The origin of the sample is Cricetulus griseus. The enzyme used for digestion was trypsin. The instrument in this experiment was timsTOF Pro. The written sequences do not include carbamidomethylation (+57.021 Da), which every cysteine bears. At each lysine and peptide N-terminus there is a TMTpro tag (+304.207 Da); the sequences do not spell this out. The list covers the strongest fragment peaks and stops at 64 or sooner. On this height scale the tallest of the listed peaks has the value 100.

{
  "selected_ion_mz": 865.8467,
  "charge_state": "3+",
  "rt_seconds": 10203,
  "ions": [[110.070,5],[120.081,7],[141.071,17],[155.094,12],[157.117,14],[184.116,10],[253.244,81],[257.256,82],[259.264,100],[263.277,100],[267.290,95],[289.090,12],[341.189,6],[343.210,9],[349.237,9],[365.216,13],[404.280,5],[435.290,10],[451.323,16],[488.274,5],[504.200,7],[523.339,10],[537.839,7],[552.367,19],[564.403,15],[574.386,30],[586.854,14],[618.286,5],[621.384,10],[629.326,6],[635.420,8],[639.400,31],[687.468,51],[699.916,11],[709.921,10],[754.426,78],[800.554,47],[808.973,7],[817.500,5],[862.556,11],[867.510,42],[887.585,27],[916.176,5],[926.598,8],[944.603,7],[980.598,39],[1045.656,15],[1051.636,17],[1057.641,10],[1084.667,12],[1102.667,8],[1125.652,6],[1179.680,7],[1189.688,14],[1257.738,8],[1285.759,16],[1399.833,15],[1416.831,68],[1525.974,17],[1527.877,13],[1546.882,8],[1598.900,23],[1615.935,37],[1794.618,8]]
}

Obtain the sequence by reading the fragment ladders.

For the precursor at m/z 865.8467 in charge state 3+, the neutral mass is 2594.518 Da.

Starting from water plus a proton (19.018), the y series reads from the C-terminus:
y1 451.323: +432.305 = K(+304.21)
y2 552.367: +101.044 = T
y3 639.400: +87.033 = S
y4 754.426: +115.026 = D
y5 867.510: +113.084 = L/I
y6 980.598: +113.088 = L/I
y7 1051.636: +71.038 = A
y8 1179.680: +128.044 = Q
Step from the last y ion to MH+: 1415.85 = an unread stretch

Take a proton (1.007) as the start and read the b series from the N-terminus:
b1 404.280: +403.273 = V with the terminal +304.21
b3 574.386: +170.106 = possibly A + V, or G + L/I
b4 687.468: +113.082 = L/I
b5 800.554: +113.086 = L/I
b6 887.585: +87.031 = S
b7 944.603: +57.018 = G
b8 1045.656: +101.053 = T
b9 1102.667: +57.011 = G
b10 1189.688: +87.021 = S
b12 1416.831: +227.143 = possibly A + R, or L/I + N, or Q + V
b14 1615.935: +199.104 = possibly A + Q

The steps fix V<gap 170.106>LLSGTGS<gap 227.143>QALLDSTK, where a mass stands for residues that they leave open. L = Leu or Ile.

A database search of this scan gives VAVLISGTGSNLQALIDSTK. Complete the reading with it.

170.106 = AV (calculated 170.106)
227.143 = NL (calculated 227.127)
Peptide mass: 2594.514 Da (calculated).

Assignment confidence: confident
Annotation: b1 at 404.280, y1 at 451.323, y2 at 552.367, b3 at 574.386, y3-H2O at 621.384, y3 at 639.400, b4 at 687.468, y4 at 754.426, b5 at 800.554, y5 at 867.510, b6 at 887.585, b7-H2O at 926.598, b7 at 944.603, y6 at 980.598, b8 at 1045.656, y7 at 1051.636, b9-H2O at 1084.667, b9 at 1102.667, y8 at 1179.680, b10 at 1189.688, b11-H2O at 1285.759, b12-NH3 at 1399.833, b12 at 1416.831, b13-NH3 at 1527.877, b14-NH3 at 1598.900, b14 at 1615.935